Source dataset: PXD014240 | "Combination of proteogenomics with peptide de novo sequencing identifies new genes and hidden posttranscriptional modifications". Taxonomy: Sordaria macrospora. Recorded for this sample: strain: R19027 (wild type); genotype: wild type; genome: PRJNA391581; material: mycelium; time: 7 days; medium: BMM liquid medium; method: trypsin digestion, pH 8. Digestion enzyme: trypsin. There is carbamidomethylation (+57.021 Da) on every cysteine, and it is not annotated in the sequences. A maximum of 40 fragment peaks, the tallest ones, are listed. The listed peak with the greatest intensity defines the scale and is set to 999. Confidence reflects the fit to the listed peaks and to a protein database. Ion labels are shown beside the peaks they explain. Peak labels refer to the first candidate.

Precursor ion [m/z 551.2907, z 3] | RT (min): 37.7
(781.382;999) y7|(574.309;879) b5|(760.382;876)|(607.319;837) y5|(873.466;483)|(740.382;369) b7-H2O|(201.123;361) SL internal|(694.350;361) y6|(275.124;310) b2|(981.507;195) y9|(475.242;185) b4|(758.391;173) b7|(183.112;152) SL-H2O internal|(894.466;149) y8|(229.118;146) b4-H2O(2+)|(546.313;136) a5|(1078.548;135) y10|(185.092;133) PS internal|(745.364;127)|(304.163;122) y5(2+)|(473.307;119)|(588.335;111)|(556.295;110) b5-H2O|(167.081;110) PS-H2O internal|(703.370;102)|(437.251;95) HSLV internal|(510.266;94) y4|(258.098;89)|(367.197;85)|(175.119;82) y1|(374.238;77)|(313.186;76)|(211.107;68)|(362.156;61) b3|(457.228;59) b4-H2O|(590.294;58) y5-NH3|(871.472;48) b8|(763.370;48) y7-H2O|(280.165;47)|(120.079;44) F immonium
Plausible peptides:
#1 HHSLVPSISSPTSFR	firm, 99%
Formula: C73H114N22O22; Mass error: +1.5 ppm; Bonds covered: 11 of 14; Protein match: Sialidase domain-containing protein (SMACR_05858, A0A8S8ZM55); Measured neutral mass: 1650.850 Da; Order not shown by the fragments: T12-F14
Likely interfering peptide: EVIGDDVGGLK [z=2] - y4 374.238, y5 473.307, y6 588.335, y8 760.382, y9 873.466